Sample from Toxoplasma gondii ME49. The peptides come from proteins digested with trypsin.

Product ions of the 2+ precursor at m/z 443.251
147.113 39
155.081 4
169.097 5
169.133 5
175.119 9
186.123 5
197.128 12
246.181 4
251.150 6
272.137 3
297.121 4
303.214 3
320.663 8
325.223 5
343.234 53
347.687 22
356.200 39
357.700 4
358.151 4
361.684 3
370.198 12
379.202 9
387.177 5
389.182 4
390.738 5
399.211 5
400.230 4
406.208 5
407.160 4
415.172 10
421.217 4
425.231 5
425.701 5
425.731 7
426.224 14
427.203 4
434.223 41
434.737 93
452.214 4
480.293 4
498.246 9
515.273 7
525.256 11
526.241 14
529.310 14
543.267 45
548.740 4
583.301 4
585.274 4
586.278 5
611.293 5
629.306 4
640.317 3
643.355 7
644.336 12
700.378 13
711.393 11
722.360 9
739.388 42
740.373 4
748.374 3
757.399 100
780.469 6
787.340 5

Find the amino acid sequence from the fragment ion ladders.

The precursor's neutral mass is 884.487 Da, given m/z 443.251 and charge 2+.

From a start of water plus a proton (19.018), the y ions read from the C-terminal end:
y1 147.113: +128.095 = K
y2 246.181: +99.068 = V
y3 343.234: +97.053 = P
y4 480.293: +137.059 = H
y5 643.355: +163.062 = Y
y6 700.378: +57.023 = G
y7 757.399: +57.021 = G
What is left from the last y ion to MH+: 128.10 = K

b ions: N-terminus first, starting mass one proton (1.007):
b2 186.123: +185.116 = a gap, perhaps G + K
b4 406.208: +220.085 = a gap, perhaps G + Y
b5 543.267: +137.059 = H
b6 640.317: +97.050 = P
b7 739.388: +99.071 = V
Whole peptide (MH+, less water) minus the last b ion: 128.10 = K

The match is the peptide KGGYHPVK. Its calculated mass is 884.487 Da.

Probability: 0.99
Matched peaks: {"y1+": 147.113, "b2-NH3+": 169.097, "int PV-CO": 169.133, "b2+": 186.123, "int PV": 197.128, "y2+": 246.181, "b5++": 272.137, "b6++": 320.663, "y3-H2O+": 325.223, "y3+": 343.234, "int GYH": 358.151, "b7-NH3++": 361.684, "b7++": 370.198, "y7++": 379.202, "b4-NH3+": 389.182, "b4+": 406.208, "int GGYH": 415.172, "precursor-NH3++": 434.737, "y4+": 480.293, "a5+": 515.273, "b5-H2O+": 525.256, "b5-NH3+": 526.241, "b5+": 543.267, "b6+": 640.317, "y5+": 643.355, "y6+": 700.378, "a7+": 711.393, "b7-NH3+": 722.360, "b7+": 739.388, "y7-NH3+": 740.373, "y7+": 757.399}